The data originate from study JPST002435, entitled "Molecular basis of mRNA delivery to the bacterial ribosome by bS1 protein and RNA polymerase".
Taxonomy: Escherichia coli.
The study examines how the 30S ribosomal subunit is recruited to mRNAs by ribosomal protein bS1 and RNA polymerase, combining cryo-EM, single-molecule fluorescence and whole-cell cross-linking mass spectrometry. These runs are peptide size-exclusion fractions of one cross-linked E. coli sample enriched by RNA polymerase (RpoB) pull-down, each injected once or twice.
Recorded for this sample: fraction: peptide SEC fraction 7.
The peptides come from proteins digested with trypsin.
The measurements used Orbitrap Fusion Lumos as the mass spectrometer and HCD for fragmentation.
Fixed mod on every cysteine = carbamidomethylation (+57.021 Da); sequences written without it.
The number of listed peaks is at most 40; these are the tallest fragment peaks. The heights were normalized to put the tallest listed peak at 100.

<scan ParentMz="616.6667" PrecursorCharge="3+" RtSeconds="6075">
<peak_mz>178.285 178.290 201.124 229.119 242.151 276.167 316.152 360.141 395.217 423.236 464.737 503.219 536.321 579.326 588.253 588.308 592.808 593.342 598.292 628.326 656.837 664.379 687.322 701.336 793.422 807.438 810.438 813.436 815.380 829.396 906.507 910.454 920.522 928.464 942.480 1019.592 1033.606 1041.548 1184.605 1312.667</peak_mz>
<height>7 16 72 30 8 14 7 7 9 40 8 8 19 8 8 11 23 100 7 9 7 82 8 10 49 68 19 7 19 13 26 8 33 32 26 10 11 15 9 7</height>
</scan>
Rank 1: M[Oxidation]THKATEILTGKVM[Oxidation]QK
Confidence: 60%
Next best: other (prob. 40%)
Precursor neutral mass: 1846.978 Da
Assignments:
mz,ion
395.22,y7-H2O++
464.74,b8++
807.44,y7
815.38,b7
910.45,b8-H2O
920.52,y8
928.46,b8
1033.61,y9
1041.55,b9